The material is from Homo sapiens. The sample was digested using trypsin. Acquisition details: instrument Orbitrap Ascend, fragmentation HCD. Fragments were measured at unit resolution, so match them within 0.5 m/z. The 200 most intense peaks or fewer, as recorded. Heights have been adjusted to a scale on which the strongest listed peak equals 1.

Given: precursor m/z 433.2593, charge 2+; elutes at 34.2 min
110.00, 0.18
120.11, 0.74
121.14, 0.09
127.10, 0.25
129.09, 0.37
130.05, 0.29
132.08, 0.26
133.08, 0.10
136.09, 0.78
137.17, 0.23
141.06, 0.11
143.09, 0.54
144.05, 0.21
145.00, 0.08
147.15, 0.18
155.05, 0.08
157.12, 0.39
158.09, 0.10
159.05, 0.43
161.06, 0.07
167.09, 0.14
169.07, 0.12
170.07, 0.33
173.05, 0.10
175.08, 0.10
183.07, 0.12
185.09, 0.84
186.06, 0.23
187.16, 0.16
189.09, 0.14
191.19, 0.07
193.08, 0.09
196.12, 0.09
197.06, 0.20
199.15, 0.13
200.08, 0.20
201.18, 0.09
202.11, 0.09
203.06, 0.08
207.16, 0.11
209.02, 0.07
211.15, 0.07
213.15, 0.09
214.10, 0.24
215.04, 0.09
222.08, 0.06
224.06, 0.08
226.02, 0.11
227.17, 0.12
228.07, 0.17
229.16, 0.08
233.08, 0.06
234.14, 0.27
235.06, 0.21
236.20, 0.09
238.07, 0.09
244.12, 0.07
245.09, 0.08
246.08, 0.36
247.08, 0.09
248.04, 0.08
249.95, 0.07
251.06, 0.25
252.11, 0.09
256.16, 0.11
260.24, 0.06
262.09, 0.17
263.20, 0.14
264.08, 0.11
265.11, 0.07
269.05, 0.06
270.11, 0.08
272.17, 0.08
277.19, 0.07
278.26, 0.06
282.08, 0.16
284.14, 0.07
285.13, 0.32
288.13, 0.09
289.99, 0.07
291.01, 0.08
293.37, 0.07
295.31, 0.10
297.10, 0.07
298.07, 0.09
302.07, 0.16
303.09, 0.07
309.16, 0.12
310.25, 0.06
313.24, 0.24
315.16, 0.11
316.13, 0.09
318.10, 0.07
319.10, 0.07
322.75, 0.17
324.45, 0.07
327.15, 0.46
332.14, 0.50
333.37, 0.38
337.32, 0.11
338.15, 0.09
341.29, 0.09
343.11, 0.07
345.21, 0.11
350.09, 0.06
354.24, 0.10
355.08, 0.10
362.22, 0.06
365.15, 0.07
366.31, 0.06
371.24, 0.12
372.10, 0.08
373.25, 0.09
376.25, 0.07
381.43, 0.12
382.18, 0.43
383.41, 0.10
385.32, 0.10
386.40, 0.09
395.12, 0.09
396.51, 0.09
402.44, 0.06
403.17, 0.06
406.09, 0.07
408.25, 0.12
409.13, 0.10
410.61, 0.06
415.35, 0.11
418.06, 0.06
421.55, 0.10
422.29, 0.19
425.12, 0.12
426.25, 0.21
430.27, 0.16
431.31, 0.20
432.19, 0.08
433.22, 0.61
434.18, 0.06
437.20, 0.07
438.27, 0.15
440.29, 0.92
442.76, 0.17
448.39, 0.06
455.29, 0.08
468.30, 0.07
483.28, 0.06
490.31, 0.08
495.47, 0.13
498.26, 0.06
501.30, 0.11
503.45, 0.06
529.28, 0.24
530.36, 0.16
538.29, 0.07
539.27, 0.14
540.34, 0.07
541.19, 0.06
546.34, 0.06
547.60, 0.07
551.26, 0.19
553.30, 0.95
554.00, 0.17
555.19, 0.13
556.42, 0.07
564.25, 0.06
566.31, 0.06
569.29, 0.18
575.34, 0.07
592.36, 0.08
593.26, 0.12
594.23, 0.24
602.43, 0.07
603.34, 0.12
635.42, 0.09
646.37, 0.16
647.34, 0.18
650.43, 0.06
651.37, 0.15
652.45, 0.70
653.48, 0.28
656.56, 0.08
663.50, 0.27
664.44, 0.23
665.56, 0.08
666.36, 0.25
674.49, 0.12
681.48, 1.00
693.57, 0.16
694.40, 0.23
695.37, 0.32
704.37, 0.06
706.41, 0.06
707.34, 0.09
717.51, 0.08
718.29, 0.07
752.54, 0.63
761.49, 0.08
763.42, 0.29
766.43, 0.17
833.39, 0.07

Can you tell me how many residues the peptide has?
Peptide length = 8 residues.

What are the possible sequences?
1) NVTLGVPR[+10.0083] (probable, 90%)

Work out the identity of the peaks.
681.48 (b7); 185.09 (y1); 652.45 (y6); 653.48 (y6 iso1); 214.10 (b2); 197.06 (b2-NH3); 551.26 (y5); 282.08 (y2); 438.27 (y4); 381.43 (y3); 315.16 (b3); 196.12 (b2-H2O); 297.10 (b3-H2O); 468.30 (b5-NH3); 566.31 (b6-H2O)